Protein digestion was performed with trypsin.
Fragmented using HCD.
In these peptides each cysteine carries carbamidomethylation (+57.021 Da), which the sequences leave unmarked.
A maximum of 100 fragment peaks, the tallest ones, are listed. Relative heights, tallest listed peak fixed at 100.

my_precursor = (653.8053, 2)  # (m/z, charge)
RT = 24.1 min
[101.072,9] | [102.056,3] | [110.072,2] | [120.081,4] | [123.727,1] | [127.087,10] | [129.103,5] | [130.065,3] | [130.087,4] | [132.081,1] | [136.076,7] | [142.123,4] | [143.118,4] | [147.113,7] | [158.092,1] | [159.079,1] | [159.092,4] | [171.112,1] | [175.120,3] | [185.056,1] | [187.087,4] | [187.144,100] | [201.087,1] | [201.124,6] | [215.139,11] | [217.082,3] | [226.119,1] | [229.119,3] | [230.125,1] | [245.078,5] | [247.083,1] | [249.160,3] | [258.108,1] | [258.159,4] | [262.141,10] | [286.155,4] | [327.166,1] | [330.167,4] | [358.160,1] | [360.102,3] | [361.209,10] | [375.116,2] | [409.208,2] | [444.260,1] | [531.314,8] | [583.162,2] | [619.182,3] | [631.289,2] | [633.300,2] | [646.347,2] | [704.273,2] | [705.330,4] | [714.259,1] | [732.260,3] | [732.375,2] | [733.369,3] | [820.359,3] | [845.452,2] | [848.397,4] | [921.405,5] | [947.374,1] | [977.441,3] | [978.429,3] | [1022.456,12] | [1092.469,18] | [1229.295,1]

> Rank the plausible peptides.
TIDEDSDGIVDK (confidence 0.99)

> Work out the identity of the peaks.
mz,ion
102.056,imm E
129.103,y1-18
130.087,y1-17
143.118,int. GI-28
147.113,y1
171.112,int. GI
187.144,a2
201.124,int. ID-28
215.139,b2
217.082,int. DE-28
229.119,int. ID
245.078,int. DE
262.141,y2
330.167,b3
358.160,int. IDE
360.102,int. DED
361.209,y3
375.116,int. DSDG
531.314,y5
646.347,y6
733.369,y7
848.397,y8
977.441,y9
1092.469,y10

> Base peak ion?
Peak m/z 187.144 -> a2: the first 2 residues (TI), charge 1+, minus CO.